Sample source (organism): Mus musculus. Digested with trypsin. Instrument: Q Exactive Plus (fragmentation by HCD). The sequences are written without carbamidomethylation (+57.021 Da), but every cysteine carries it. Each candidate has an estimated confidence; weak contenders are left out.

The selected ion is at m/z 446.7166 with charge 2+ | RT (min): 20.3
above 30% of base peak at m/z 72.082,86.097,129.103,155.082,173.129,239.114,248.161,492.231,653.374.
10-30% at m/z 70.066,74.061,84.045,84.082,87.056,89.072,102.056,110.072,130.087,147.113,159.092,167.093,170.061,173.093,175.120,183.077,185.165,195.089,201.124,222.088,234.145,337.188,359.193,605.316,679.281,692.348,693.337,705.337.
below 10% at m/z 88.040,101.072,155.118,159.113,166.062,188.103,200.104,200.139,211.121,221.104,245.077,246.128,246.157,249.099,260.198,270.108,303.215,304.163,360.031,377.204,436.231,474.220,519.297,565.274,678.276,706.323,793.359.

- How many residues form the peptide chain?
  8 residues long.

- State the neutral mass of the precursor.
  Neutral mass = 2 × (m/z − 1.00728) = 891.419 Da.

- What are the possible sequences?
  EASLDETK
Confidence: 99%
Other possibilities: none found

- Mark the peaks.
  m/z 74.061: imm(T)
m/z 84.045: imm(E-18)
m/z 84.082: imm(K-17)
m/z 86.097: imm(L/I)
m/z 88.040: imm(D)
m/z 102.056: a1
m/z 129.103: y1-18
m/z 130.087: y1-17
m/z 147.113: y1
m/z 173.093: a2
m/z 183.077: b2-18
m/z 248.161: y2
m/z 270.108: b3-18
m/z 359.193: y3-18
m/z 377.204: y3
m/z 474.220: y4-18
m/z 492.231: y4
m/z 605.316: y5
m/z 692.348: y6

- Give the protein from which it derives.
  E3 ubiquitin-protein ligase HUWE1 (Huwe1, Q7TMY8), residues 1734 to 1741.

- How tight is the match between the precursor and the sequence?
  We calculate m/z 446.7165, so the error is +0.1 ppm.

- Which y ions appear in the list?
  y1, y2, y3, y4, y5 and y6.